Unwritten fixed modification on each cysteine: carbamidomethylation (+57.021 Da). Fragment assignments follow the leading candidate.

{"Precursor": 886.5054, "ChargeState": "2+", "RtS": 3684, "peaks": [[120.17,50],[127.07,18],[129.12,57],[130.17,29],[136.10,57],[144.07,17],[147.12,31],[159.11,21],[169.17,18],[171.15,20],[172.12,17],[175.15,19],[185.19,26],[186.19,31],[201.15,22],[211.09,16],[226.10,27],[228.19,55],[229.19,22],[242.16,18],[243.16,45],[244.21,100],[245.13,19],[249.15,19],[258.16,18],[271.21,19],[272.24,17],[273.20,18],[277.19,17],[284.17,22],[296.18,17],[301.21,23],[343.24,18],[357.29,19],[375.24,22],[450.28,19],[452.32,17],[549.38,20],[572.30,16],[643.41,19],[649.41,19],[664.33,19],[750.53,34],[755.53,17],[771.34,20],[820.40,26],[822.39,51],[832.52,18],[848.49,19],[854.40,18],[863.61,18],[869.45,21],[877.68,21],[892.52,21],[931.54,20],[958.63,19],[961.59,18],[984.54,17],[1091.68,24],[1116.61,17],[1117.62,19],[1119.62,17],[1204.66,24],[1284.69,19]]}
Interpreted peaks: 147.12 y1 +K; 244.21 y2 +P; 343.24 y3 +V; 755.53 y7; 892.52 y8 +H; 1091.68 y10 +AQ; 1204.66 y11 +L; 750.53 y14++ +PVV; 186.19 b2 +GQ; 273.20 b3 +S; 1116.61 b11; 129.12 y1-H2O; 226.10 y2-H2O; 169.17 b2-NH3; 452.32 b5-NH3; 664.33 b7-NH3; 877.68 precursor-H2O++
Proposed sequence: GQSPVVLAQHVLAEVPK [near certain, 99%]
Explained intensity: 31%
Backbone bonds with an ion: 10 of 16
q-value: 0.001
Neutral mass: 1770.996 Da

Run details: The sample analysed here came from Exaiptasia diaphana. Sample details: material: host tissue fraction (symbionts removed). The proteins had been digested by trypsin. Instrument: Orbitrap Fusion Lumos (fragmentation by HCD). Expect fragment mass errors of up to 0.5 m/z.